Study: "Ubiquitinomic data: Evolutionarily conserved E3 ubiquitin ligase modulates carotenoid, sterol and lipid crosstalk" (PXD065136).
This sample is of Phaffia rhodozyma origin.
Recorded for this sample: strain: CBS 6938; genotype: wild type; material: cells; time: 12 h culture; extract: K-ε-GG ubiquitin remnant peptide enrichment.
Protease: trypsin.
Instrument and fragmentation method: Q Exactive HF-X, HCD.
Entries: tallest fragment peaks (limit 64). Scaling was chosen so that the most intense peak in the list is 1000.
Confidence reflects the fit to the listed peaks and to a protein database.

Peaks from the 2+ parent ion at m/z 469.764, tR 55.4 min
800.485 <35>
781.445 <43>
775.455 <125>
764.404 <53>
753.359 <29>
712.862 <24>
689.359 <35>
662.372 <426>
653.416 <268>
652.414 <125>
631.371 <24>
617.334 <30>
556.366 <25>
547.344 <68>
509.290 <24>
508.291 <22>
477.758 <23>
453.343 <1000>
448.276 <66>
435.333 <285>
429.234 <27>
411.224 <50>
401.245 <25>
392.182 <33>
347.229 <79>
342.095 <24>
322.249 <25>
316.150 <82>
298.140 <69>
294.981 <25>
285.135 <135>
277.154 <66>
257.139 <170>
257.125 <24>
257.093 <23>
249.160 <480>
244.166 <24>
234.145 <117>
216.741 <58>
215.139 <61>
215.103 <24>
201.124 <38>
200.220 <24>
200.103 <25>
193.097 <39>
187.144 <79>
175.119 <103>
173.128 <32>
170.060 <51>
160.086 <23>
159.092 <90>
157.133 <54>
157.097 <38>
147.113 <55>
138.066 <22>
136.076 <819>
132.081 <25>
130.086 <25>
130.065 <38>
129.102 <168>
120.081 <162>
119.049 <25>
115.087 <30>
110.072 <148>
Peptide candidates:
  YLDVTLSK (0.99)
Elemental formula: C43H71N9O14; Calculated mass: 937.5120 Da; Intensity explained: 42%; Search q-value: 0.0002; From protein: CTP synthase (A0A0F7SNE7); Species: Phaffia rhodozyma; Precursor neutral mass: 937.513 Da; Residues whose order the peaks leave open: none
Fragment annotation: {"129.10": "y1-H2O", "130.09": "y1-NH3", "136.08": "Y immonium", "147.11": "y1", "234.15": "y2", "249.16": "a2", "277.15": "b2", "298.14": "internal-DVT-H2O", "316.15": "internal-DVT", "347.23": "y3", "392.18": "b3", "429.23": "internal-LDVT", "448.28": "y4", "547.34": "y5", "662.37": "y6", "775.46": "y7"}